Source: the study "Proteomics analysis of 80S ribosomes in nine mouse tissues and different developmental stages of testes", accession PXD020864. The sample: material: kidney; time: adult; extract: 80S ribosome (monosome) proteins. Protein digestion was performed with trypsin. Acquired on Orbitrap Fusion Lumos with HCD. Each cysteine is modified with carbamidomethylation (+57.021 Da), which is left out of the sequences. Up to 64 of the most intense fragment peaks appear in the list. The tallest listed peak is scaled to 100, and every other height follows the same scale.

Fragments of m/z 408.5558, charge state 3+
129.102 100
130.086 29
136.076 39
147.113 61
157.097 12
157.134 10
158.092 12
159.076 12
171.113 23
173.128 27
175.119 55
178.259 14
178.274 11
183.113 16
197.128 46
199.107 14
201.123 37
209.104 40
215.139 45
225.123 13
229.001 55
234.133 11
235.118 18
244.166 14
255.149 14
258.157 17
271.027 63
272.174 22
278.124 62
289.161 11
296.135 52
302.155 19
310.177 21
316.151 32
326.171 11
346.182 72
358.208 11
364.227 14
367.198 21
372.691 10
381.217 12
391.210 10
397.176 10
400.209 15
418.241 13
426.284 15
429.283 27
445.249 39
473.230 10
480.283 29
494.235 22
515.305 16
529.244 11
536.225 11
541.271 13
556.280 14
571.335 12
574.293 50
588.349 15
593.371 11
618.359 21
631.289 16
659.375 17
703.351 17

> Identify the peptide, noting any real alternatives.
HPTTGHILGYK [99%]

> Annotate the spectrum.
y1-H2O: 129.102
y1-NH3: 130.086
immonium Y: 136.076
y1: 147.113
b2: 235.118
y2: 310.177
b6²⁺: 316.151
y3: 367.198
b7²⁺: 372.691
y4: 480.283
b5: 494.235
y5: 593.371
b6: 631.289

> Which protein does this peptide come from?
Superkiller complex protein 2 (Skic2, Q6NZR5), residues 107 to 117; number of other genes with the same peptide: 1.